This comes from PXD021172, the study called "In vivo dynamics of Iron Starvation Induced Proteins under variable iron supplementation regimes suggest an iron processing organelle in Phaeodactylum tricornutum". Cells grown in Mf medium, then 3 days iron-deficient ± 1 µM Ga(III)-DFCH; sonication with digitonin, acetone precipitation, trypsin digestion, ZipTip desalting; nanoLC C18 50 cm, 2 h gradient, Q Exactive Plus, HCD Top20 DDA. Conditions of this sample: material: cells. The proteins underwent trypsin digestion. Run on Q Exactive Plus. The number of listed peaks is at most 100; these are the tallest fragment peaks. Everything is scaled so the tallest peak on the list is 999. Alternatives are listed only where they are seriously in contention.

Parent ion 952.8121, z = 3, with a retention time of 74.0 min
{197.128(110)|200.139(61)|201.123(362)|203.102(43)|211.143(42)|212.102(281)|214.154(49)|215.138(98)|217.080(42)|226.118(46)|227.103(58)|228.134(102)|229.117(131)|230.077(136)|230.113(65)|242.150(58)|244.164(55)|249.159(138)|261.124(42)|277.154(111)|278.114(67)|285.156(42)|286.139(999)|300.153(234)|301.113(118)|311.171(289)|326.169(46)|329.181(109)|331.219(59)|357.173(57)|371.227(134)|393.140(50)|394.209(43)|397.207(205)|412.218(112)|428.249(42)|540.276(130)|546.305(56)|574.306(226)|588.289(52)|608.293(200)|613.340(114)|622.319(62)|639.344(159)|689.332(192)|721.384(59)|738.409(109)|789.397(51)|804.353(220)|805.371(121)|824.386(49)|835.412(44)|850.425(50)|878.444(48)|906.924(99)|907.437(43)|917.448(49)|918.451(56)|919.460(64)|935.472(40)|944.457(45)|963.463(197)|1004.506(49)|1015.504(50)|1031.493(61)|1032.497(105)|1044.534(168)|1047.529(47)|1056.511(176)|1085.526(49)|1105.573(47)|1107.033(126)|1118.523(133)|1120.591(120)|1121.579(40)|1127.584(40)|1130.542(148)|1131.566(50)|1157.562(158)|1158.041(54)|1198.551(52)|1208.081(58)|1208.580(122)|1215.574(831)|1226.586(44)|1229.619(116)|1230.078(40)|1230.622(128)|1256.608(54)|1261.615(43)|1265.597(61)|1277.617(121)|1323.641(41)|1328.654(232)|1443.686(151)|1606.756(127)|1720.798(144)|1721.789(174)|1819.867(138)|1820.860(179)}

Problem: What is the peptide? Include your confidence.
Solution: GLDIPNVTQVVNYDLPSNIDDYVHR (very high)

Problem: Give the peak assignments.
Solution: 574.306 y4 | 689.332 y5 | 804.353 y6 | 917.448 y7 | 1031.493 y8 | 1118.523 y9 | 1215.574 y10 | 608.293 y10^2+ | 1328.654 y11 | 1443.686 y12 | 1606.756 y13 | 1720.798 y14 | 1819.867 y15 | 1229.619 y21^2+ | 286.139 b3 | 1198.551 y10-17 | 1015.504 y17-17^2+ | 1277.617 y22-17^2+ | 311.171 PNV internal | 326.169 DIP internal | 329.181 VTQ internal | 393.140 NYD internal | 412.218 PNVT internal | 428.249 VTQV internal | 540.276 PNVTQ internal | 639.344 PNVTQV internal | 918.451 y7 iso1 | 919.460 y7 iso2 | 1721.789 y14 iso1 | 1820.860 y15 iso1